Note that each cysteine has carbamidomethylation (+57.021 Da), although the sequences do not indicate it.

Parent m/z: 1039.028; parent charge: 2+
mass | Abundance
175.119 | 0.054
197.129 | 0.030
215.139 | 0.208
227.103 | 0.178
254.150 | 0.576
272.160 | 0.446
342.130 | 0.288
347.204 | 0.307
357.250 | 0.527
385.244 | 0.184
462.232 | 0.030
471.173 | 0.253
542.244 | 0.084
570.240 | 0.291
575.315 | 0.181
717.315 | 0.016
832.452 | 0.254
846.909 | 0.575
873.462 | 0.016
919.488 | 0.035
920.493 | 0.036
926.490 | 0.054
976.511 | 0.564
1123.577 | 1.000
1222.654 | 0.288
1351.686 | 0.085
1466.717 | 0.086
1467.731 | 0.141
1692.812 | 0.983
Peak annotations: 175.119 y1, 347.204 y3, 462.232 y4, 575.315 y5, 832.452 y8, 919.488 y9, 976.511 y10, 1123.577 y11, 1222.654 y12, 1351.686 y13, 1466.717 y14, 1692.812 y16, 846.909 y16++, 215.139 b2, 272.160 b3, 385.244 b4, 197.129 b2-H2O, 254.150 b3-H2O, 357.250 a4, 227.103 int. PE, 342.130 int. PEN[+0.9840], 471.173 int. PEN[+0.9840]Q[+0.9840], 570.240 int. PEN[+0.9840]Q[+0.9840]V, 717.315 int. PEN[+0.9840]Q[+0.9840]VF, 920.493 y9 isotope, 1467.731 y14 isotope
Candidates, best first:
1. ITGLPEN[+0.9840]Q[+0.9840]VFGSGTVLDTAR | very strong
PTMs: deamidation on N7 and deamidation on Q8 | Elemental formula: C90H145N23O33 | Calculated mass: 2076.0375 Da | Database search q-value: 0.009

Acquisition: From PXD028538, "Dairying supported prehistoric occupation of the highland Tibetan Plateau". Paleoproteomic study of ancient dental calculus from 40 individuals at archaeological sites across the interior Tibetan Plateau, spanning the late Neolithic to the Imperial period, to trace the onset of dairy consumption. Individuals were grouped by whether they came from arable or non-arable (high-altitude steppe) regions. Extraction blanks and ancient sheep bone positive controls were processed with each of five extraction batches. Sample details: extract: SP3 protein extraction, tryptic peptides. The protein sample was treated with trypsin for digestion. Run on Q Exactive.